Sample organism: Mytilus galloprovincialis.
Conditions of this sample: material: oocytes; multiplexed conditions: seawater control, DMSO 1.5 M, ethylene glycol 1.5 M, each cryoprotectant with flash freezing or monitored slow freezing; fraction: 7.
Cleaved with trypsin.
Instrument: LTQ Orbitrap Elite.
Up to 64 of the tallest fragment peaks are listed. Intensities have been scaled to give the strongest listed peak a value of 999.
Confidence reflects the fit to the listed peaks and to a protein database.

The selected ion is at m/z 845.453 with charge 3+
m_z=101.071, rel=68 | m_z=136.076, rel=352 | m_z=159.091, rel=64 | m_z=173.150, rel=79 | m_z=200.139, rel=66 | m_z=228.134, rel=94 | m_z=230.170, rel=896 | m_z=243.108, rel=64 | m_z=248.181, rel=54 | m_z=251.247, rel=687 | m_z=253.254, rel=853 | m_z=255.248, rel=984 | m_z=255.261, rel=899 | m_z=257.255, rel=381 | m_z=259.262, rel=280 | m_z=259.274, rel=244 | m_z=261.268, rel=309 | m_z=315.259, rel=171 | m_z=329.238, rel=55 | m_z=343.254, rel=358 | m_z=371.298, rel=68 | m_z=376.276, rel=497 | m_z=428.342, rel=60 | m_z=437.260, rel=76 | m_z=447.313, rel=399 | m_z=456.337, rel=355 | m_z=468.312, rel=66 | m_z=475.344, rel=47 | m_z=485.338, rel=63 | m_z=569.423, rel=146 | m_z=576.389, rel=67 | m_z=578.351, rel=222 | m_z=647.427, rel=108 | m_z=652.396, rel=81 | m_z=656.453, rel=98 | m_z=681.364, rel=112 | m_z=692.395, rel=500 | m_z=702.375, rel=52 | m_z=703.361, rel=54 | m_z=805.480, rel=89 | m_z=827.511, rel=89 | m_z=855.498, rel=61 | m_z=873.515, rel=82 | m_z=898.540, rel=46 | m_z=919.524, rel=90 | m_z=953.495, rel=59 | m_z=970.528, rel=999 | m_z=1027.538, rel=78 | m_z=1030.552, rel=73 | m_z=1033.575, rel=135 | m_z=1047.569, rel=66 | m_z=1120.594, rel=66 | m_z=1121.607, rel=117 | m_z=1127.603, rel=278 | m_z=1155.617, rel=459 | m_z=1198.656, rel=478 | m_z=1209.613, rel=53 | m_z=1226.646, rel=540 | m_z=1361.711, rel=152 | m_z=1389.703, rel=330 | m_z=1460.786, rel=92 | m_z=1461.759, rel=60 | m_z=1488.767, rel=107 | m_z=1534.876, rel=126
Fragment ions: 376.28 = y1 +K[TMT6plex] | 447.31 = y2 +A | 578.35 = y3 +M | 692.40 = y4 +N | 805.48 = y5 +I | 919.52 = y6 +N | 329.24 = b1 +[TMT6plex]-V | 485.34 = b2 +R | 855.50 = b5 +PSW | 1030.55 = y7-NH3 | 468.31 = b2-NH3 | 652.40 = b4-NH3 | 827.51 = a5 | 101.07 = imm Q | 136.08 = imm Y | 159.09 = imm W | 230.17 = intact tag
Sequence: [TMT6plex]-VRPSWNGQAYVQNINMAK[TMT6plex]
Estimated probability: 90%
Next best: none
Calculated monoisotopic mass: 2533.3629 Da
Bond coverage: 9 of 17
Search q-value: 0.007
From protein: Metalloendopeptidase (MGAL_10B089820, A0A8B6E910)
Location: 277-294
Taxon: Mytilus galloprovincialis
Neutral mass: 2533.337 Da
Specificity: one end was not made by the enzyme